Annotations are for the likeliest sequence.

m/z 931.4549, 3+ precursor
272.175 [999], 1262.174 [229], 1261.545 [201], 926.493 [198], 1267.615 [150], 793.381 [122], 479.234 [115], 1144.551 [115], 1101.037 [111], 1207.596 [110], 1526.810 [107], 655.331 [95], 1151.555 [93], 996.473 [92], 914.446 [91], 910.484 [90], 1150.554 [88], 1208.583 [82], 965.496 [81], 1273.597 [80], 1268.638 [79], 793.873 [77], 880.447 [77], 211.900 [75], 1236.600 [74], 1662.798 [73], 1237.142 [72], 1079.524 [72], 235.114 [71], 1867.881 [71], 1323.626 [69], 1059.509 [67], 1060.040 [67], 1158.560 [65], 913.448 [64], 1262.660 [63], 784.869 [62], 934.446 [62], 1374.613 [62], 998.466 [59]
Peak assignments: 479.234 (y4) | 1158.560 (y10) | 1273.597 (y11) | 1374.613 (y12) | 793.381 (y14^2) | 965.496 (b10) | 1079.524 (b11) | 1150.554 (b12) | 1207.596 (b13) | 1323.626 (b26^2) | 784.869 (y14-NH3^2) | 1151.555 (b12+i)
Putative peptide: HTGPGILSMANAGPNTN[Deamidated]GSQFFIC[Carbamidomethyl]TAK (85%)
Modified residues: deamidation on N17 and carbamidomethylation on C24; Theoretical neutral mass: 2791.3058 Da; Share of listed intensity explained: 22%; Bond coverage: 9 of 26; Protein match: Peptidyl-prolyl cis-trans isomerase A (PPIA, P62937); Taxon: Homo sapiens; Measured neutral mass: 2791.343 Da; Order not fixed by the main ion series: H1-A10, P14-N15, G18-I23, C24-A26

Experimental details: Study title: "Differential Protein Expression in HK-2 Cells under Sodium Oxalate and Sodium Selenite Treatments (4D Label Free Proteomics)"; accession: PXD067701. Species sampled: Homo sapiens. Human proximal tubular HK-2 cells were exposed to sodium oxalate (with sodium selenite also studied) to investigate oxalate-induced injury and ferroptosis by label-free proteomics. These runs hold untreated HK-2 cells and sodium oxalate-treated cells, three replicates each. Experimental condition: strain: HK-2; material: cells; treatment: sodium oxalate. The digest was prepared with trypsin. Setup: Q Exactive, HCD.